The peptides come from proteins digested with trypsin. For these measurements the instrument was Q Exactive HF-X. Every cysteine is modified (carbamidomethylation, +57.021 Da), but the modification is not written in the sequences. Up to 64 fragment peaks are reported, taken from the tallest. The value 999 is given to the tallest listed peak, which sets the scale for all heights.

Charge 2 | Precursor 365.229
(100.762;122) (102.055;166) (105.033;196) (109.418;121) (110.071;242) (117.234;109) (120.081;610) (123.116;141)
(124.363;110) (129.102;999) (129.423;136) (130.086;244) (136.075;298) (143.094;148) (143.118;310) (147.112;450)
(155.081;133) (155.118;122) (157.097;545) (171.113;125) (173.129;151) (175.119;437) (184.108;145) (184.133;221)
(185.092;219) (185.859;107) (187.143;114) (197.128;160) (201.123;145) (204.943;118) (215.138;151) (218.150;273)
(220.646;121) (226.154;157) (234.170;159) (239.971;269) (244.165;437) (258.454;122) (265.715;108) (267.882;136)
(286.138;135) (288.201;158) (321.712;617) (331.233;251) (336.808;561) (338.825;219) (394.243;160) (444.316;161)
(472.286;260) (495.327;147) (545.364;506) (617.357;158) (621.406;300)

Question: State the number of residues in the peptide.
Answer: 7 residues.

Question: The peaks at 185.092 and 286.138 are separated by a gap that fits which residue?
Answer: Spacing 101.046 -> threonine (T), residue mass 101.048.

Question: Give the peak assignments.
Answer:
147.112	y1
218.150	y2
331.233	y3
444.316	y4
545.364	y5
321.712	y6^2
185.092	b2
286.138	b3
129.102	y1-H2O
130.086	y1-NH3
201.123	y2-NH3
157.097	a2

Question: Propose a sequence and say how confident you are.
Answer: SPTLLAK
Reliability: secure, 99%